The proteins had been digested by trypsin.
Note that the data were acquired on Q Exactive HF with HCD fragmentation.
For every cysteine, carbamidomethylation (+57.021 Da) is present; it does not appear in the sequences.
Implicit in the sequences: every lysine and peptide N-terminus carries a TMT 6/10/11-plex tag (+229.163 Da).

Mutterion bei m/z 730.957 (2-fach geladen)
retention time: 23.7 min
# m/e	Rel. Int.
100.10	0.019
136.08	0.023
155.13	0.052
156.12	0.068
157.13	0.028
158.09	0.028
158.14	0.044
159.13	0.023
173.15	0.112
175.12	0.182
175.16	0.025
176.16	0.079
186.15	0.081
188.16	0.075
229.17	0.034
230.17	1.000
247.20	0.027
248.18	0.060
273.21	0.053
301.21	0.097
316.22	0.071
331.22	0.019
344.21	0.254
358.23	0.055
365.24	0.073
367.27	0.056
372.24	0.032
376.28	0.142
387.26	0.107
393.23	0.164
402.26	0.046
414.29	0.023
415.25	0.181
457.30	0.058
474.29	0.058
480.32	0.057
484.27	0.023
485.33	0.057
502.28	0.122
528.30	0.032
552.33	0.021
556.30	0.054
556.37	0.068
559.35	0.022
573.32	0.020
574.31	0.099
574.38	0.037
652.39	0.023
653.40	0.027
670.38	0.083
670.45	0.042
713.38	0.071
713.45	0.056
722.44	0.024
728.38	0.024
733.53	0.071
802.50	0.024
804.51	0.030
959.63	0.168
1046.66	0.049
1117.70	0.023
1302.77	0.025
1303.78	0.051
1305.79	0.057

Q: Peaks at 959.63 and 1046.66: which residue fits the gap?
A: A gap of 87.03 fits serine (S), residue mass 87.03.

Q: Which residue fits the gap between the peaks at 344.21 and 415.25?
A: The gap equals 71.04 and corresponds to alanine (A), which has a residue mass of 71.04.

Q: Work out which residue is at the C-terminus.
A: Lysine, symbol K.

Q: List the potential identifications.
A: NASPEKK
ID confidence: 0.95

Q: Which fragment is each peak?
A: 230.17: tag ion | 316.22: a1 | 344.21: b1 | 376.28: y1 | 387.26: a2 | 415.25: b2 | 474.29: a3 | 480.32: y4++ | 484.27: b3-H2O | 502.28: b3 | 559.35: y6++ | 722.44: parent-NH3++ | 728.38: b5 | 733.53: y2 | 959.63: y4 | 1046.66: y5 | 1117.70: y6

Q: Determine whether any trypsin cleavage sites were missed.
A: 1 left uncut: after K6.

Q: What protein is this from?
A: Light harvesting protein (Lhcf24, R1DAV6), residues 195 to 201 (shared; other genes: 2).